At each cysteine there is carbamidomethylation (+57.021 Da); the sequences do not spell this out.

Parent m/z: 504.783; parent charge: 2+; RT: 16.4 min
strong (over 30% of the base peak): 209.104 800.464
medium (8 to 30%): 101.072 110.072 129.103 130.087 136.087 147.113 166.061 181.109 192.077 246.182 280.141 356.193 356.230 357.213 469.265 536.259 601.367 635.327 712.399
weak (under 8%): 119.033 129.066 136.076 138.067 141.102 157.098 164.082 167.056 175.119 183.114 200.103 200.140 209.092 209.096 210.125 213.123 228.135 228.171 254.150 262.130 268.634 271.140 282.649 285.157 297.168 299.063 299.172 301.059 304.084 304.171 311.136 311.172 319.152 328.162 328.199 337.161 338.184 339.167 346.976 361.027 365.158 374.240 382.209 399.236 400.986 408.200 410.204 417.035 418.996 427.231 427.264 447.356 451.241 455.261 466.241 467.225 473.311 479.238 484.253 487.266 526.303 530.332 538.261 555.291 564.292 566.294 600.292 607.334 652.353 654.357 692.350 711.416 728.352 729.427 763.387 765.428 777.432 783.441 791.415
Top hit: AHAQAGVQVK 0.99
Mods: none | Molecular formula: C43H73N15O13 | Share of listed intensity explained: 68% | Backbone bonds with an ion: 9 of 9 | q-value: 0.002 | Source protein: Histone deacetylase 4 (HDAC4, P56524) | Cleavage: one end was not made by the enzyme
Annotated peaks: imm. Q 101.072; imm. H 110.072; int. AG 129.066; y1-H2O 129.103; y1-NH3 130.087; y1 147.113; int. GV 157.098; a2 181.109; int. AQ 200.103; int. VQ-CO 200.140; b2 209.104; int. VQ 228.135; y2-H2O 228.171; y2 246.182; b3-H2O 262.130; b6^2+ 268.634; int. AQA 271.140; b3 280.141; int. GVQ 285.157; int. AQAG 328.162; int. HAQ 337.161; int. QAGV 356.193; y3-H2O 356.230; y3-NH3 357.213; y3 374.240; b4 408.200; a5 451.241; y9^2+ 469.265; y4 473.311; b5 479.238; y5 530.332; b6 536.259; y6 601.367; a7 607.334; b7 635.327; y7-NH3 712.399; y7 729.427; b8 763.387; y8-NH3 783.441; y8 800.464

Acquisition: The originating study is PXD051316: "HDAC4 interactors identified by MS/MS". The sample was taken from Homo sapiens. The sample: strain: SK-LMS-1; material: cell lysate; genotype: HDAC4-GFP expression; treatment: HDAC4-GFP pull-down (GFP-Trap beads); extract: immunoprecipitate, in-gel trypsin digest; method: nano LC-MS/MS, Top20 data-dependent acquisition. Protease: trypsin. Fragmented by HCD.